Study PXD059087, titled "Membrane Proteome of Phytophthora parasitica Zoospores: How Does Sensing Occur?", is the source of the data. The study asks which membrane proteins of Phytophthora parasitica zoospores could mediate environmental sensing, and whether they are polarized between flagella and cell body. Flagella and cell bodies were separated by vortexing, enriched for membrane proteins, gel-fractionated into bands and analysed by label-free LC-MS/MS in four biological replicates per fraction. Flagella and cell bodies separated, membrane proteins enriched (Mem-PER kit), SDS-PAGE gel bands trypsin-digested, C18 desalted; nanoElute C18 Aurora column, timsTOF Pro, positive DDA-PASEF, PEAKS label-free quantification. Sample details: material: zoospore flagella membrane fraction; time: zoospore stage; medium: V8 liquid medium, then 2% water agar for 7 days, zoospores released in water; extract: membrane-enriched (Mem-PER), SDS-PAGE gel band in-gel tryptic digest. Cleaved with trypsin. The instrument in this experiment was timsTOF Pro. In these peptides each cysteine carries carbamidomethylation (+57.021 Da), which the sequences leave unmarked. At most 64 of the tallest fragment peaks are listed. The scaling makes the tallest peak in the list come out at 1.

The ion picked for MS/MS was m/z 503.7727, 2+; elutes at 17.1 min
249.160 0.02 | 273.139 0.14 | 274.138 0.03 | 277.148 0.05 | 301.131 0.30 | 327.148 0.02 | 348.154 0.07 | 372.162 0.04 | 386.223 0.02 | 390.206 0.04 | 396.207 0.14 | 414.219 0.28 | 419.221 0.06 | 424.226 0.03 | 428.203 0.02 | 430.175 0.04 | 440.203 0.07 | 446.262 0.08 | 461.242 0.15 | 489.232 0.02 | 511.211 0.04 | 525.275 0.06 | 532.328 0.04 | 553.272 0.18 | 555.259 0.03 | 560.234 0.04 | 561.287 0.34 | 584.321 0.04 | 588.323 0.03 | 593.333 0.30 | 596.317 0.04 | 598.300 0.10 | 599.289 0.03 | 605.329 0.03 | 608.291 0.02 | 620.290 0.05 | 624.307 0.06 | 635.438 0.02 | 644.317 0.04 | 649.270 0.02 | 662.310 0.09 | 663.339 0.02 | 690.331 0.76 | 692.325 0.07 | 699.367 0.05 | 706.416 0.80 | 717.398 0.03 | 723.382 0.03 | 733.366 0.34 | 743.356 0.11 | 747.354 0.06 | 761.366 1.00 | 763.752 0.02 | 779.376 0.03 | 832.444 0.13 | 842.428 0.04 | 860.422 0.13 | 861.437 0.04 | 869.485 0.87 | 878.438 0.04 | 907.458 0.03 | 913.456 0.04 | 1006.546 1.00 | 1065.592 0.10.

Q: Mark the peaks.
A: {"446.262": "y4", "593.333": "y5", "706.416": "y6", "869.485": "y7", "301.131": "b2", "414.219": "b3", "561.287": "b4", "690.331": "b5", "761.366": "b6", "860.422": "b7", "396.207": "b3-H2O", "743.356": "b6-H2O", "842.428": "b7-H2O", "273.139": "a2", "386.223": "a3", "733.366": "a6", "832.444": "a7", "1006.546": "prec", "390.206": "int. IFE", "424.226": "int. YIF", "461.242": "int. IFEA", "553.272": "int. YIFE"}

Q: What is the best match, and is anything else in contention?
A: HYIFEAVK
Confidence: 99%

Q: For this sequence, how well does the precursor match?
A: From the calculated m/z, 503.7715, an error of +2.5 ppm follows.

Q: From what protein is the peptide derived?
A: Argininosuccinate synthase (AM588_10002006, A0A0W8CZD1), residues 76 to 83; it is shared, with other genes numbering 1.

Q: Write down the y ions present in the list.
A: y4, y5, y6 and y7.